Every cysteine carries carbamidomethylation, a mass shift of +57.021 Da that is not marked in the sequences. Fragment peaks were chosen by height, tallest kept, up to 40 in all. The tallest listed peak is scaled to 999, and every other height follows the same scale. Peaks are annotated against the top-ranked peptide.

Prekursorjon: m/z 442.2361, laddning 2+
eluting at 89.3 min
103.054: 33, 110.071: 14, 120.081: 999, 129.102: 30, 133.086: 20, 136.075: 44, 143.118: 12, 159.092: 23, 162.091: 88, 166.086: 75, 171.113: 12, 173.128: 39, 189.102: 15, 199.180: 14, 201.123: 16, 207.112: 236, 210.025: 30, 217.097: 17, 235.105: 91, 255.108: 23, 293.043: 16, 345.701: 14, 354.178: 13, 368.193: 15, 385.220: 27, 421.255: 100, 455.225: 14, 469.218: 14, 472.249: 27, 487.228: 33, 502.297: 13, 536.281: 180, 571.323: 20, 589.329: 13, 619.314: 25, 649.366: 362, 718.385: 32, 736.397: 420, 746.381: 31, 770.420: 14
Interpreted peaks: {"120.081": "immonium F", "166.086": "y1", "173.128": "int SI-CO", "201.123": "int SI", "207.112": "a2", "217.097": "b2-H2O", "235.105": "b2", "385.220": "int IDR", "421.255": "y3", "472.249": "int SIDR", "536.281": "y4", "619.314": "b5", "649.366": "y5", "718.385": "b6", "736.397": "y6"}
Hits:
#1 FSIDRVF (prob. 0.99)
Chemical formula: C42H62N10O11 | Backbone bonds with an ion: 6 of 6 | Protein's organism: Homo sapiens

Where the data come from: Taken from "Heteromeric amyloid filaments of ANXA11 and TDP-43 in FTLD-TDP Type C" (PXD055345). Organism: Homo sapiens. For digestion, chymotrypsin was used. Instrument: Q Exactive Plus (fragmentation by HCD).